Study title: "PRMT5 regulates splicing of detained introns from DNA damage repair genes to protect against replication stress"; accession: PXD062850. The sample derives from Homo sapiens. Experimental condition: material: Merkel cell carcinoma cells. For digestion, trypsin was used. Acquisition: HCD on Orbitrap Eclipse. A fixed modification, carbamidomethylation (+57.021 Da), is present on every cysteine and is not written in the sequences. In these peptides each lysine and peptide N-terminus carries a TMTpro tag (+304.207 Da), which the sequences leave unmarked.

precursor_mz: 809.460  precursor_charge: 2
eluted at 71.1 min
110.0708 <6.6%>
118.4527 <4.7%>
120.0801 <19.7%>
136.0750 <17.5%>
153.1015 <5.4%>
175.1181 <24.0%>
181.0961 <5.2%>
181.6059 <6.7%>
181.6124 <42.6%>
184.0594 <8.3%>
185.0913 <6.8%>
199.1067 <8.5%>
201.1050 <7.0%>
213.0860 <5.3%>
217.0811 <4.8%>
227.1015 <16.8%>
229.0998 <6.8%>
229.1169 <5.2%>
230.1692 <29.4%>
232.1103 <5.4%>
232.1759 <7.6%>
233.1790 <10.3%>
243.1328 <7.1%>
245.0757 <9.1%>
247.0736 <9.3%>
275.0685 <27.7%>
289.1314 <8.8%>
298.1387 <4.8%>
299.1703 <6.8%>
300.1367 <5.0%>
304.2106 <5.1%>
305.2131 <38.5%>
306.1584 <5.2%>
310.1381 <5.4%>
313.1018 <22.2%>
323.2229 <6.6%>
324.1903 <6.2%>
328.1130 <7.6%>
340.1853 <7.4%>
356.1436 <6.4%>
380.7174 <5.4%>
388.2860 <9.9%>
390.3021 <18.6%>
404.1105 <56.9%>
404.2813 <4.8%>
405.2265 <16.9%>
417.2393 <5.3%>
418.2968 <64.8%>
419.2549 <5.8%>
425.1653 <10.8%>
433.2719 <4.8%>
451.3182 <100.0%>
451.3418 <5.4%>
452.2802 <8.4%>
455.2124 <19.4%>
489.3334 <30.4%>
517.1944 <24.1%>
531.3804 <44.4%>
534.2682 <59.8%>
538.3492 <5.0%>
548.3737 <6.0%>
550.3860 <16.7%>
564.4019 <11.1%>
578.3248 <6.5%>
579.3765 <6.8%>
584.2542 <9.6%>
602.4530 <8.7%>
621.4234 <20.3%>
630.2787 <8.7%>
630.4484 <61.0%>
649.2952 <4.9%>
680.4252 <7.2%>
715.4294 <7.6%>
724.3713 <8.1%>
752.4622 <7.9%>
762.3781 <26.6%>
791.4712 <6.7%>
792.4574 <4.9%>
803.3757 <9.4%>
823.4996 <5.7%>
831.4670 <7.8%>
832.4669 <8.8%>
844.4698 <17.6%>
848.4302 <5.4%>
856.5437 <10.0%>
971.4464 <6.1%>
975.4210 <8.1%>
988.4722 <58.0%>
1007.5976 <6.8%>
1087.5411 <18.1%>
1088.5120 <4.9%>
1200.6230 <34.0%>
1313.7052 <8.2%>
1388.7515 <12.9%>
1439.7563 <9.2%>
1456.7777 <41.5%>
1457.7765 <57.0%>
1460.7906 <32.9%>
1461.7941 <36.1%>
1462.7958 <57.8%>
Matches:
1. LLVPEIDEVMR (0.99)
Molecular formula: C66[13C]7H125N15[15N]2O21S
Monoisotopic mass: 1616.9132 Da
Share of listed intensity explained: 33%
Backbone bonds with an ion: 9 of 10
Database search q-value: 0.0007
Source protein: Small subunit processome component 20 homolog (UTP20, O75691)
Location: 2236-2246
Organism: Homo sapiens
Observed mass: 1616.905 Da
Order not shown by the fragments: P4-E5
Explained peaks: 175.1181: y1 | 289.1314: y2-NH3 | 305.2131: whole tag | 306.1584: y2 | 340.1853: PEI internal | 390.3021: a1 | 405.2265: y3 | 418.2968: b1 | 455.2124: PEID internal | 531.3804: b2 | 534.2682: y4 | 584.2542: PEIDE internal | 602.4530: a3 | 630.4484: b3 | 649.2952: y5 | 762.3781: y6 | 856.5437: b5 | 971.4464: y8-NH3 | 988.4722: y8 | 1087.5411: y9 | 1200.6230: y10